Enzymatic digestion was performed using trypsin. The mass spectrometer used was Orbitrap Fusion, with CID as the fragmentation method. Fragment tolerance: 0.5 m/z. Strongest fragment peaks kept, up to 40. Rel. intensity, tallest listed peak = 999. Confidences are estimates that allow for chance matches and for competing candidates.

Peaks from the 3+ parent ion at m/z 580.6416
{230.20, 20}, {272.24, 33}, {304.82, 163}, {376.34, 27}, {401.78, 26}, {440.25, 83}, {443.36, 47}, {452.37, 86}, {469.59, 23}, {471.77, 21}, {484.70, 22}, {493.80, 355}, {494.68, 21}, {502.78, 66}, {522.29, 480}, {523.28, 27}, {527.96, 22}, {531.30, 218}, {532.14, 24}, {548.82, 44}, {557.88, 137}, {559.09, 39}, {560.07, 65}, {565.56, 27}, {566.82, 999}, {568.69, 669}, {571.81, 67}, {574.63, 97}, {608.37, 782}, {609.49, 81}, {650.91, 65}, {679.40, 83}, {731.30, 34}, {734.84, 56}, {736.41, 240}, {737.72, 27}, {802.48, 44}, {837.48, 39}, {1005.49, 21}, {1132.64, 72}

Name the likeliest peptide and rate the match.
(tmt)-EETAAATTGAPAPAPR (0.99)

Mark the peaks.
ion	m/z
y2	272.24
y6++	304.82
y4	440.25
b7++	452.37
b8-H2O++	493.80
b8++	502.78
b9-H2O++	522.29
b9++	531.30
b10-H2O++	557.88
b10++	566.82
precursor-H2O+++	574.63
y6	608.37
y6 13C	609.49
b12++	650.91
y7	679.40
b5	731.30
b14++	734.84
y8	736.41
b6	802.48
y9	837.48
b10	1132.64